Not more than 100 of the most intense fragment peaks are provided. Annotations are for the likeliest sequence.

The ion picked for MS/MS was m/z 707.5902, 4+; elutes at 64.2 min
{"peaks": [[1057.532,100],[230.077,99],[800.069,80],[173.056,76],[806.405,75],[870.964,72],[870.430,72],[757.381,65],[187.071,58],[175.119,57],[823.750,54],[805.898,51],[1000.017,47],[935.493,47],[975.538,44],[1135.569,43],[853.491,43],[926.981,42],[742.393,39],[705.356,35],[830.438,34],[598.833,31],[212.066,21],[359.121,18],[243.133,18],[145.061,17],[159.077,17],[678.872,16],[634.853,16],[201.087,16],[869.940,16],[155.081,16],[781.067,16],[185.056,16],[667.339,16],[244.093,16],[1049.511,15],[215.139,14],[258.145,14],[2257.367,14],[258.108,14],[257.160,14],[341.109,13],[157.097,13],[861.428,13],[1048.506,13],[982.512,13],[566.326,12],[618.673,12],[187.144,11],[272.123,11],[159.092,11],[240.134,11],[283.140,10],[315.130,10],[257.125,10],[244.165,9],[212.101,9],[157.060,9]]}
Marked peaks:
| m/z | ion |
|---|---|
| 175.119 | y1 +R |
| 975.538 | y8 |
| 566.326 | y9++ +R |
| 634.853 | y10++ +H |
| 742.393 | y12++ +QS |
| 870.964 | y14++ +KE |
| 935.493 | y15++ +E |
| 1000.017 | y16++ +E |
| 1057.532 | y17++ +D |
| 705.356 | y17+++ |
| 1135.569 | y19++ +GV |
| 757.381 | y19+++ |
| 781.067 | y20+++ +A |
| 800.069 | y21+++ +G |
| 823.750 | y22+++ +A |
| 173.056 | b2 +DG |
| 230.077 | b3 +G |
| 359.121 | b4 +E |
| 926.981 | y15-NH3++ |
| 1048.506 | y17-H2O++ |
| 212.066 | b3-H2O |
| 341.109 | b4-H2O |
| 145.061 | a2 |
| 157.097 | internal-GV |
| 159.077 | internal-GE-CO |
| 187.071 | internal-GE |
| 201.087 | internal-EA |
| 240.134 | internal-EK-H2O |
| 244.093 | internal-GGE |
| 257.125 | internal-AGAG |
| 258.108 | internal-EQ |
| 258.145 | internal-EK |
| 272.123 | internal-GVD |
| 315.130 | internal-GGEA |
Assignment: DGGEAGAGVDEEKEQSHRPFLMLQAR 99%
Elemental formula: C118H187N37O42S | Cleavages seen: 15 of 25 | From protein: Inhibin beta A chain (INHBA, P55102) | Position in protein: 273-298 | Protein's organism: Equus caballus | Order taken from the database: D1-G2, G8-V9, K13-E14, Q15-S16, P19-A25

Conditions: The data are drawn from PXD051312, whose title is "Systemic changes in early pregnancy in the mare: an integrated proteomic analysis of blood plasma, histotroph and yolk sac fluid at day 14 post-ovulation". Sampled organism(s): Equus caballus. Cleavage enzyme: trypsin. Fragmentation was carried out by HCD.